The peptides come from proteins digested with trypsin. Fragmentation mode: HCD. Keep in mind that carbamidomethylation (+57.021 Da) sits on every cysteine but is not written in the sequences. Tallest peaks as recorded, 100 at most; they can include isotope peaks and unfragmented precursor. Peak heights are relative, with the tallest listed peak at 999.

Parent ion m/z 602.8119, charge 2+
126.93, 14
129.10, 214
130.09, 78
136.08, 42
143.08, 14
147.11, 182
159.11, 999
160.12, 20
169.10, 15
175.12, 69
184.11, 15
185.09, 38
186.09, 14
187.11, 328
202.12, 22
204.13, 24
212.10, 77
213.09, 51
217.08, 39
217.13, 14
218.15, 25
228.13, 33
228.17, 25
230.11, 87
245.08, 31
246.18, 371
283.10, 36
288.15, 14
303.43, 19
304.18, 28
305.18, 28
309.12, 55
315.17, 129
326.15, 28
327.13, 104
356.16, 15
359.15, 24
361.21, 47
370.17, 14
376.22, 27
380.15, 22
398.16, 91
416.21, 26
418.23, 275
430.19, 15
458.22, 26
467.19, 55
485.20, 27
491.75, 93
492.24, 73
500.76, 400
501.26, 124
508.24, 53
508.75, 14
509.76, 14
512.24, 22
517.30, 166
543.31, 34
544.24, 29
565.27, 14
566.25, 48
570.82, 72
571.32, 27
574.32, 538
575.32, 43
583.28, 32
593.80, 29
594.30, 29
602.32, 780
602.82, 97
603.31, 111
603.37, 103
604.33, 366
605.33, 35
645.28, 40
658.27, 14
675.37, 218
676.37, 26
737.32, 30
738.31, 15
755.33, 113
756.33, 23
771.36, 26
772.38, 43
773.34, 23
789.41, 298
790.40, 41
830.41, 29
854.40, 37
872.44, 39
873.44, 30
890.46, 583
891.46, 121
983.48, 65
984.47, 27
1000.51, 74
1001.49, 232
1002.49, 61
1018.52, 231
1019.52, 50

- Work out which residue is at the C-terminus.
  K, that is, lysine.

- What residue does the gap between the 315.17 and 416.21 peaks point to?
  For a gap of 101.04, the match is threonine (T), with residue mass 101.05.

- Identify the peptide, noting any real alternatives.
  SVQTNASVGDVK 0.99

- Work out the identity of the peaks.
  129.10 y1-H2O+; 130.09 y1-NH3+; 147.11 y1+; 159.11 a2+; 160.12 a2+ M+1; 169.10 b2-H2O+; 186.09 int(NA); 187.11 b2+; 202.12 int(QT-CO); 212.10 int(QT-H2O); 228.13 int(VQ); 228.17 y2-H2O+; 230.11 int(QT); 246.18 y2+; 315.17 b3+; 359.15 int(SVGD); 361.21 y3+; 416.21 b4+; 418.23 y4+; 500.76 y10-H2O++; 501.26 y10-H2O++ M+1; 509.76 y10++; 512.24 b5-H2O+; 517.30 y5+; 583.28 b6-H2O+; 593.80 precursor-H2O++; 594.30 precursor-NH3++; 675.37 y7+; 676.37 y7+ M+1; 772.38 y8-NH3+; 789.41 y8+; 790.40 y8+ M+1; 890.46 y9+; 891.46 y9+ M+1; 1000.51 y10-H2O+; 1001.49 y10-NH3+; 1002.49 y10-NH3+ M+1; 1018.52 y10+; 1019.52 y10+ M+1

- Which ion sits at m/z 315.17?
  At m/z 315.17: b3+, corresponding to the first 3 residues (SVQ), charge 1+.